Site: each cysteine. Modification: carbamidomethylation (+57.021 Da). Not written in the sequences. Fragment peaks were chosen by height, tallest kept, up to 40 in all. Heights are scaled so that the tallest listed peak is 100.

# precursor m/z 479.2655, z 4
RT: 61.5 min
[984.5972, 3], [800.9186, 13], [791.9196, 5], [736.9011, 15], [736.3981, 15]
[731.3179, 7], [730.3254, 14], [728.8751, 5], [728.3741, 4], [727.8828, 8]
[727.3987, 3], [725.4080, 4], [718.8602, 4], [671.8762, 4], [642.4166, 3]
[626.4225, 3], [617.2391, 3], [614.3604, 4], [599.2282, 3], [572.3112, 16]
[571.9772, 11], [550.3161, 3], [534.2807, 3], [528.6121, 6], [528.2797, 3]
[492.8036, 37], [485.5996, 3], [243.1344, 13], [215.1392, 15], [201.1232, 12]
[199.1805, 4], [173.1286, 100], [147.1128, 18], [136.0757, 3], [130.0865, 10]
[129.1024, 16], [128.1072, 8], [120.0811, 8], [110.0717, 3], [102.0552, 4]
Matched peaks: a2 = 173.1286, y8++ = 492.8036, y1 = 147.1128, y1-H2O = 129.1024, y14+++ isotope = 572.3112, IT internal = 215.1392, y12++ isotope = 736.9011, y12++ = 736.3981, y13++ = 800.9186, LE internal = 243.1344, b2 = 201.1232, y14+++ = 571.9772, y1-NH3 = 130.0865, y12-NH3++ = 727.8828, y13-H2O++ = 791.9196, y11++ = 671.8762, Imm-E = 102.0552, y10++ = 614.3604, y6 = 642.4166, y8 = 984.5972, y9++ = 550.3161, y13+++ = 534.2807, y12-H2O++ = 727.3987
Proposed peptides:
1. SILEEDKDWRPAITIK | 99%
PTMs: none
Explained intensity: 80%
Bonds covered: 9 of 15
Measured neutral mass: 1913.033 Da

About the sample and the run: The sample comes from Homo sapiens. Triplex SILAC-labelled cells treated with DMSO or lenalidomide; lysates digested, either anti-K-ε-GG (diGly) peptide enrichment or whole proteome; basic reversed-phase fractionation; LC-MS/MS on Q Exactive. Sample conditions: extract: whole proteome; method: triplex SILAC (light/medium/heavy), basic reversed-phase fractionation, Q Exactive; silac mix: light DMSO, medium lenalidomide 1 uM, heavy lenalidomide 10 uM; fraction: 07. The spectra were recorded with HCD fragmentation.